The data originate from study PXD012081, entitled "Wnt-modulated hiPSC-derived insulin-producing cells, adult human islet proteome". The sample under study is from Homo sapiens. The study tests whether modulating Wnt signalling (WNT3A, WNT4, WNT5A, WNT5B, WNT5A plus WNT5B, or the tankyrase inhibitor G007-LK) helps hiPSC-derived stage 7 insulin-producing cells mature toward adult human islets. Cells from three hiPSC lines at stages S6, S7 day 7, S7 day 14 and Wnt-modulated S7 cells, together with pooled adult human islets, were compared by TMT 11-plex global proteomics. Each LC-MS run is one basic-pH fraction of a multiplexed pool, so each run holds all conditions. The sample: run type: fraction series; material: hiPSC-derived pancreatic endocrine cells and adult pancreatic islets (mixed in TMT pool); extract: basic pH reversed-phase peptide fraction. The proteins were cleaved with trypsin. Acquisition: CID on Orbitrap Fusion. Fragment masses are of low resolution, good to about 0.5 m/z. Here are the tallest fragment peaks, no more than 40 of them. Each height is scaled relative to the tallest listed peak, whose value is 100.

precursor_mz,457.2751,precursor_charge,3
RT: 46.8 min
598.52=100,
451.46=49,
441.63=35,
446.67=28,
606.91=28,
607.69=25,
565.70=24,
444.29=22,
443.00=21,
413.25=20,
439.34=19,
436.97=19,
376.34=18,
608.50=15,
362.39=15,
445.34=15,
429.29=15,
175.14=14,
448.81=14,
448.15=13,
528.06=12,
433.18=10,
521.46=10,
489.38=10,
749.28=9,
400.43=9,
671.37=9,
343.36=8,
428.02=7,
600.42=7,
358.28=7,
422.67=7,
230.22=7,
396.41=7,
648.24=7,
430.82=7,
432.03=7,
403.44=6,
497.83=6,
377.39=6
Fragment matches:
175.14 y1+
400.43 b2+
429.29 y8++
444.29 y4+
451.46 precursor-H2O+++
521.46 y10++
598.52 b10++
671.37 b5+
Matches:
1. (+229.16)-VALSAVRPGDR | very strong
Formula: C56[13C]4H105N18[15N]O17 | Precursor mass error: -0.4 ppm | Protein: Indian hedgehog protein (IHH, Q14623) | Precursor neutral mass: 1368.803 Da | Order taken from the database: S4-A5, V6-R7, P8-D10